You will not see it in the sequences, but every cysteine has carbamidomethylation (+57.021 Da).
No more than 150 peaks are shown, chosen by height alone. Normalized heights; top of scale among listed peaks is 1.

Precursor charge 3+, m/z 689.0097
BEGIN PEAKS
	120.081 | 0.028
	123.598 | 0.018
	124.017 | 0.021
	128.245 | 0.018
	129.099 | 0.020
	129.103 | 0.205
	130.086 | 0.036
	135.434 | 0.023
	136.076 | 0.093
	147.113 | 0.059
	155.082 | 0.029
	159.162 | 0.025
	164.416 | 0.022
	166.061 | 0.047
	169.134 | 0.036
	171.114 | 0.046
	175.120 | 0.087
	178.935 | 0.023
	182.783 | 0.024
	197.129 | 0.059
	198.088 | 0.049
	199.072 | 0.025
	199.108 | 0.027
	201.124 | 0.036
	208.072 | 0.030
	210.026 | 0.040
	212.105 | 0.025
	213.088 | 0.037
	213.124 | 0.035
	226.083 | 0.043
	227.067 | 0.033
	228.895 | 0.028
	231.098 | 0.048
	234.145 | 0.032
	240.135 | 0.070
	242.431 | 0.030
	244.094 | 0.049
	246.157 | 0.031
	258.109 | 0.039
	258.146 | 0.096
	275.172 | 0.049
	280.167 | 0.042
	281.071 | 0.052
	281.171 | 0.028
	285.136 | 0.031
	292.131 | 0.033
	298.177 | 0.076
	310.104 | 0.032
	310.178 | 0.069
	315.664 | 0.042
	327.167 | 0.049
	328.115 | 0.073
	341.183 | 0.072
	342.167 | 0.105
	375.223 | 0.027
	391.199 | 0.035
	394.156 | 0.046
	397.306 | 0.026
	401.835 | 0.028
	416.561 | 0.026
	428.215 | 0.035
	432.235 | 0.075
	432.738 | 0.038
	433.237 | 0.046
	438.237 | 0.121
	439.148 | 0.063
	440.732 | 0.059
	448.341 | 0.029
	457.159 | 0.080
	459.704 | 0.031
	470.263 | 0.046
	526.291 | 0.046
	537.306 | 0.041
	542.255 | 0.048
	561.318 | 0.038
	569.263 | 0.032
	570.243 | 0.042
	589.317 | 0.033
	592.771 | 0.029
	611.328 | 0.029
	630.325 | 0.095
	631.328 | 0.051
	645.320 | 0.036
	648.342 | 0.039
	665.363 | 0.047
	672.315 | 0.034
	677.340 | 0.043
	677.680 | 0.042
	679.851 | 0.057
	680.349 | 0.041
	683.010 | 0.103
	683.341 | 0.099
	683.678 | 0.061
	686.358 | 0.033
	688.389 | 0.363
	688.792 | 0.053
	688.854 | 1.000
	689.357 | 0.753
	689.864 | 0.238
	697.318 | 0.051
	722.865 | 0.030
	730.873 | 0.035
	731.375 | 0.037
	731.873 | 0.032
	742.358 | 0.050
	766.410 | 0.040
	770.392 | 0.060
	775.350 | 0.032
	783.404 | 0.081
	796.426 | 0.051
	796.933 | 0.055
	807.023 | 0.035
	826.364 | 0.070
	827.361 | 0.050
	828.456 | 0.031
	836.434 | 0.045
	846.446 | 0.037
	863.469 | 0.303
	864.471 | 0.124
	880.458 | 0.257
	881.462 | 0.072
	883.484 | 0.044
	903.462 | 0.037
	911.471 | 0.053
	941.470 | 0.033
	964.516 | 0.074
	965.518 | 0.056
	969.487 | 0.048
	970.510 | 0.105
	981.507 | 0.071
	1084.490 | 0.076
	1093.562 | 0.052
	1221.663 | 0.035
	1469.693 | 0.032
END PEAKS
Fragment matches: 147.113 (y1), 275.172 (y2), 438.237 (y3), 537.306 (y4), 665.363 (y5), 766.410 (y6), 863.469 (y7), 432.235 (y7 2+), 964.516 (y8), 1093.562 (y9), 1221.663 (y10), 611.328 (y10 2+), 796.426 (y13 2+), 911.471 (y15 2+), 244.094 (b2), 129.103 (y1-H2O), 130.086 (y1-NH3), 258.146 (y2-NH3), 648.342 (y5-NH3), 846.446 (y7-NH3), 730.873 (y12-H2O 2+), 731.375 (y12-NH3 2+), 226.083 (b2-H2O), 227.067 (b2-NH3), 328.115 (b3-NH3), 457.159 (b4-NH3), 569.263 (b5-H2O), 570.243 (b5-NH3), 697.318 (b6-H2O), 826.364 (b7-H2O), 1084.490 (b9-NH3), 542.255 (b9-H2O 2+), 592.771 (b10-H2O 2+), 683.010 (prec-H2O 3+), 327.167 (internal-PTQ), 391.199 (internal-QVY), 428.215 (internal-TPTQ), 136.076 (Y immonium), 432.738 (y7 2+ M+1), 683.341 (prec-H2O 3+ M+1), 683.678 (prec-H2O 3+ M+2), 731.873 (y12-NH3 2+ M+1), 796.933 (y13 2+ M+1), 827.361 (b7-H2O M+1), 864.471 (y7 M+1), 965.518 (y8 M+1)
Peptide call: QDTELQEKETPTQVYQK
How sure: 0.99
Not ruled out: -
Modified residues: none; Monoisotopic mass: 2064.0011 Da; Error: +3.0 ppm; Explained intensity: 33%; Bonds covered: 12 of 16; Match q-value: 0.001; Protein match: Centrosomal protein of 170 kDa (CEP170, Q5SW79); Location: 673-689; Species: Homo sapiens; Precursor neutral mass: 2064.007 Da; Order taken from the database: Q1-D2, T3-E4, L5-E7

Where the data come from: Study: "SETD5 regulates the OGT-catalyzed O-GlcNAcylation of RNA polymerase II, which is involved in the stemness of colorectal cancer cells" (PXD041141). Sample origin: Homo sapiens. Sample conditions: strain: HEK293T; material: cells, anti-FLAG immunoprecipitate (SETD5 gel band); genotype: Flag-SETD5 and OGT overexpression; treatment: Thiamet-G (OGA inhibitor); extract: anti-FLAG immunoprecipitation, in-gel tryptic digest. Cleaved with trypsin. Spectra were recorded on Orbitrap Fusion Lumos using HCD fragmentation.